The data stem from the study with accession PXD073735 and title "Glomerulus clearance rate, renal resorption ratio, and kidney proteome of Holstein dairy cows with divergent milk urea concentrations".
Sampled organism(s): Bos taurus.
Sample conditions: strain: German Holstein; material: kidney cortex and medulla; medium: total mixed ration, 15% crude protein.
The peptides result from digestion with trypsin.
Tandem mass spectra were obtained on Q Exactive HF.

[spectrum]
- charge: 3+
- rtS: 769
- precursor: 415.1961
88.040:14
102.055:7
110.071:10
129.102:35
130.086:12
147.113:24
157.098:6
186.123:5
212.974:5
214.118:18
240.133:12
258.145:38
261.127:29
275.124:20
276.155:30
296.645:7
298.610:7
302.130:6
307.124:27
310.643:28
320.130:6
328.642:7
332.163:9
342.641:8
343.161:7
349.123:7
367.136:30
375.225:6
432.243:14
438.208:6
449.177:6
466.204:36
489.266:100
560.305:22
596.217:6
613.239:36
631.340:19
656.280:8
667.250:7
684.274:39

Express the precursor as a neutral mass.
1242.566 Da [(m/z − 1.00728) × 3].

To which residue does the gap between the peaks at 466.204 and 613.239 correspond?
The step is 147.035; methionine (M) with oxidation has residue mass 147.035 and matches it.

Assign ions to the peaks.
[(147.113, "y1 +K"), (276.155, "y2 +E"), (375.225, "y3 +V"), (432.243, "y4 +G"), (489.266, "y5 +G"), (560.305, "y6 +A"), (631.340, "y7 +A"), (367.136, "b3 +DNH"), (466.204, "b4 +V"), (613.239, "b5 +M(+15.99)"), (307.124, "b5++"), (684.274, "b6 +A"), (342.641, "b6++"), (129.102, "y1-H2O"), (130.086, "y1-NH3"), (258.145, "y2-H2O"), (349.123, "b3-H2O"), (449.177, "b4-NH3"), (596.217, "b5-NH3"), (298.610, "b5-NH3++"), (667.250, "b6-NH3"), (88.040, "a1"), (438.208, "a4"), (656.280, "a6"), (157.098, "internal-GV"), (214.118, "internal-GGV"), (343.161, "internal-GGVE"), (102.055, "immonium E"), (110.071, "immonium H")]

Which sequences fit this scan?
DNHVM(+15.99)AAGGVEK
Certainty: near certain
Runners-up: -